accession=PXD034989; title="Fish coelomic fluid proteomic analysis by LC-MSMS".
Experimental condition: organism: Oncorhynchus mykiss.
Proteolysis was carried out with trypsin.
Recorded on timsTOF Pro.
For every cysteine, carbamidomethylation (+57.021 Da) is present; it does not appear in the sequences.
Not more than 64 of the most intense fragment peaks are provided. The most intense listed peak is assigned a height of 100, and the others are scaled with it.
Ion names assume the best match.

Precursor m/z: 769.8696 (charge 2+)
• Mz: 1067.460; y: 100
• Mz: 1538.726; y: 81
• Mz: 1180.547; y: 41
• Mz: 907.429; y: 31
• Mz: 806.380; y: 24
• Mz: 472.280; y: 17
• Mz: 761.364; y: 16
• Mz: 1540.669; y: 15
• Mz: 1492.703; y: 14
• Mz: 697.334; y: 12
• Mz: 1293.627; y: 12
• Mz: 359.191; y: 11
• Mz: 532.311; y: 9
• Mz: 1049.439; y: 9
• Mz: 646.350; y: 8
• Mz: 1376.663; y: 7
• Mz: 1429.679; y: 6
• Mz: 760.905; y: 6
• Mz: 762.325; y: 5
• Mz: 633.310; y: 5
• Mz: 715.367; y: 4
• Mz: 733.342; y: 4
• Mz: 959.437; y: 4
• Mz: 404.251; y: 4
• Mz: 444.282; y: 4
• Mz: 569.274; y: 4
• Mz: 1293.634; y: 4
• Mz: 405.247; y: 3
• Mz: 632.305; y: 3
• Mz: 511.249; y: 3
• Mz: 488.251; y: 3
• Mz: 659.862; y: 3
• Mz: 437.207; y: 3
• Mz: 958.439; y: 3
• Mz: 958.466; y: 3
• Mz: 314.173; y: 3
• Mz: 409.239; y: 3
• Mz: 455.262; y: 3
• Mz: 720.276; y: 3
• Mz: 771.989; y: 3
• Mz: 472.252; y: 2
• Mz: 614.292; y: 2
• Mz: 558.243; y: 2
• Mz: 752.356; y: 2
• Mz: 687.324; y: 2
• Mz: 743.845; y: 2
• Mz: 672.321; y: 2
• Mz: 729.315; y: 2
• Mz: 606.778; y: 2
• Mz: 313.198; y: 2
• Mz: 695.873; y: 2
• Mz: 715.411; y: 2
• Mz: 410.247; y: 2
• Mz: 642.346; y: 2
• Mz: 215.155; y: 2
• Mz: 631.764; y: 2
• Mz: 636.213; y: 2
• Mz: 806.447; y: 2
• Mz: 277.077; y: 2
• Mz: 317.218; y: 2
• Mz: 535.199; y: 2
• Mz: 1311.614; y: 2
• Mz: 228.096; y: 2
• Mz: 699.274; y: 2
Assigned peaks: 228.10 [b(3)-H2O]; 317.22 [y(3)]; 359.19 [b(4)]; 404.25 [y(4)]; 444.28 [a(5)]; 472.28 [b(5)]; 488.25 [internal TLLC]; 532.31 [y(6)]; 535.20 [internal LCTC]; 614.29 [b(6)-H2O]; 632.31 [b(6)]; 646.35 [y(7)]; 761.36 [parent-NH3++]; 806.38 [y(8)]; 907.43 [y(9)]; 1049.44 [y(10)-H2O]; 1067.46 [y(10)]; 1180.55 [y(11)]; 1293.63 [y(12)]; 1376.66 [y(13)-H2O]; 1538.73 [parent]
Sequence: GSTLLCTCNGASGIK
P(correct): 0.99
Theoretical neutral mass: 1537.7229 Da; Matched intensity: 71%; Bond coverage: 9 of 14; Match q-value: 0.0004; Order not shown by the fragments: G1-T3, G10-A11, G13-K15